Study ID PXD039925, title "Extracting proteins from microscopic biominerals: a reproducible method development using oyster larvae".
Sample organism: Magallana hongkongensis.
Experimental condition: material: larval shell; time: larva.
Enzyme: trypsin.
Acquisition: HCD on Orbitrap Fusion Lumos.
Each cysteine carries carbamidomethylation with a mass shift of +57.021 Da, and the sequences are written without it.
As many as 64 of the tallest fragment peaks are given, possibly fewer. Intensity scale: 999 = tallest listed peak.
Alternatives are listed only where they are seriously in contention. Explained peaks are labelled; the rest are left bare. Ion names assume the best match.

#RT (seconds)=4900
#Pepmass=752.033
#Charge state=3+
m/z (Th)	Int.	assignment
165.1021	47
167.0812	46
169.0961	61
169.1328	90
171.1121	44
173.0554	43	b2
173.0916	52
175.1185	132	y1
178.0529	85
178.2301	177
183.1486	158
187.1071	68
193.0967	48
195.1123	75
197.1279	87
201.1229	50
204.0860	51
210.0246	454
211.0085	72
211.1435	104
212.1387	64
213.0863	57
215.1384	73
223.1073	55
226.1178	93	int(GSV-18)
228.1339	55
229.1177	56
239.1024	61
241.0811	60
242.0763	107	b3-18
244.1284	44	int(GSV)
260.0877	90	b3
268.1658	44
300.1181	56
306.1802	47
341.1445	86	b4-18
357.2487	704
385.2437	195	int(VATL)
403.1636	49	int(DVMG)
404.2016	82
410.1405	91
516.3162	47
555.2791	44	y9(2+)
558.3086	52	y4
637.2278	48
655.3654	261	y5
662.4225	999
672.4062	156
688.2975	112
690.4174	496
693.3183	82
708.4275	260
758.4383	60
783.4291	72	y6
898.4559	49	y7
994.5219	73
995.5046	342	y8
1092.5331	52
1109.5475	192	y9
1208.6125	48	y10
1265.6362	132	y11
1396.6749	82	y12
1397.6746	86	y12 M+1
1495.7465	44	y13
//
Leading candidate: DGSVATLDVMGVNPN[Deamidated]QPHFVR, probable, 95%; else DGSVATLDVMGVNPNQ[Deamidated]PHFVR, unlikely, 5%
PTMs: deamidation on N15; Formula: C97H152N28O32S; Cleavages seen: 13 of 20; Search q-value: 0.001